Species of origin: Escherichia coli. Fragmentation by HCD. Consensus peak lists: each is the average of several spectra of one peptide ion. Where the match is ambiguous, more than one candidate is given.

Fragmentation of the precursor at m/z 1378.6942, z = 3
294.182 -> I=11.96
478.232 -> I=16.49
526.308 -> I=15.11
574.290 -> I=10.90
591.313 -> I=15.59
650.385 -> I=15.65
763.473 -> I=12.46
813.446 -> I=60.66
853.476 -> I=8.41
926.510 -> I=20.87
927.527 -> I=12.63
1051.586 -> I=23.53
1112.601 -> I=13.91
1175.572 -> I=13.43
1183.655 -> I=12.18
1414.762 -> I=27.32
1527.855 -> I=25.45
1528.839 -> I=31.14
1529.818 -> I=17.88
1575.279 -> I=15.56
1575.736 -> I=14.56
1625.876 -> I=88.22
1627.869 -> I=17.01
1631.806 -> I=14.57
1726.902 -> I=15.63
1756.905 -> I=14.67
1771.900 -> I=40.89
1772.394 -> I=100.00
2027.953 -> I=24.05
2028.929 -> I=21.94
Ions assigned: y(2) at 294.182 | b(5) at 526.308 | y(6) at 650.385 | y(7) at 763.473 | y(14)++ at 813.446 | y(8) at 926.510 | y(8) iso1 at 927.527 | b(10) at 1051.586 | y(9) at 1112.601 | y(10) at 1183.655 | b(13) at 1414.762 | b(14) at 1527.855 | y(13) at 1528.839 | y(13) iso1 at 1529.818 | y(14) at 1625.876 | y(15) at 1726.902 | b(16) at 1756.905
Peptide matches:
* ANIARPSILDYSILNDN[Deamidated]GSMFNTPPTFAWYLSGLVFK	medium, 75%
* ANIARPSILDYSILNDNGSMFN[Deamidated]TPPTFAWYLSGLVFK	very low, 5%
* ANIARPSILDYSILN[Deamidated]DNGSMFNTPPTFAWYLSGLVFK	very low, 5%
The doubt is over which residue is modified.